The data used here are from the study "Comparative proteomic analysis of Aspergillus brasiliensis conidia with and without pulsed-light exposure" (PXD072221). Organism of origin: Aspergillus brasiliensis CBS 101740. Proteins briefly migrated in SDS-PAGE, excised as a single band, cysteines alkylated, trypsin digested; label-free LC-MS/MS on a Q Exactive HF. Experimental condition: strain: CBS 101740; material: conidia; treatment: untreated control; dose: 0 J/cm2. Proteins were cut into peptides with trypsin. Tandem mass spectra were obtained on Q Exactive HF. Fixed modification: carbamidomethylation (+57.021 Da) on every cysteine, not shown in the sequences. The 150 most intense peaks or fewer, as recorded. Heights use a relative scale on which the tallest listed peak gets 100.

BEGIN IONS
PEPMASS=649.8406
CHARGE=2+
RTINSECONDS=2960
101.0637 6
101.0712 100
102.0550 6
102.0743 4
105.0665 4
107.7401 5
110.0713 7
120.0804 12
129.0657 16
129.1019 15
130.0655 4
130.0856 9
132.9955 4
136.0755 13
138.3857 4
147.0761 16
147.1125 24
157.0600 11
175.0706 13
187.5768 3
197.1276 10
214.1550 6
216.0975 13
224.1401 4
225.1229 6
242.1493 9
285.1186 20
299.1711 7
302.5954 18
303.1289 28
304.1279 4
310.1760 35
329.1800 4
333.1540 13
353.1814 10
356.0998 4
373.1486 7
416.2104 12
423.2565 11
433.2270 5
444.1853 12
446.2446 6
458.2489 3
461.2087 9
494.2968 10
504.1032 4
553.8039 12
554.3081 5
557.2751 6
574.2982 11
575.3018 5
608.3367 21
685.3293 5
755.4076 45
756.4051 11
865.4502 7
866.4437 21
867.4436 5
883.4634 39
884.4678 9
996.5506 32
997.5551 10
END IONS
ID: SSQLQFNALYK
Assignment confidence: 0.99
Modified residues: none
Chemical formula: C59H91N15O18
Calculated monoisotopic mass: 1297.6667 Da
Share of listed intensity explained: 73%
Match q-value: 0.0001
Protein: Fatty acid synthase subunit alpha (ASPBRDRAFT_205359, A0A1L9UUG5)
Position in protein: 560-570
Stretches of unproven order: none
Peak assignments: 101.0712 imm(Q), 755.4076 y6, 883.4634 y7, 310.1760 y2, 996.5506 y8, 303.1289 b3, 147.1125 y1, 866.4437 y7-NH3, 608.3367 y5, 285.1186 b3-H2O, 147.0761 a2, 129.1019 y1-H2O, 175.0706 b2, 136.0755 imm(Y), 333.1540 int FNA, 216.0975 int SQ, 416.2104 b4, 120.0804 imm(F), 157.0600 b2-H2O, 423.2565 y3, 756.4051 y6 isotope, 494.2968 y4, 997.5551 y8 isotope, 242.1493 int QL, 130.0856 y1-NH3, 884.4678 y7 isotope, 299.1711 int NAL, 214.1550 int QL-CO, 867.4436 y7-NH3 isotope, 329.1800 int SQL, 102.0743 imm(Q) isotope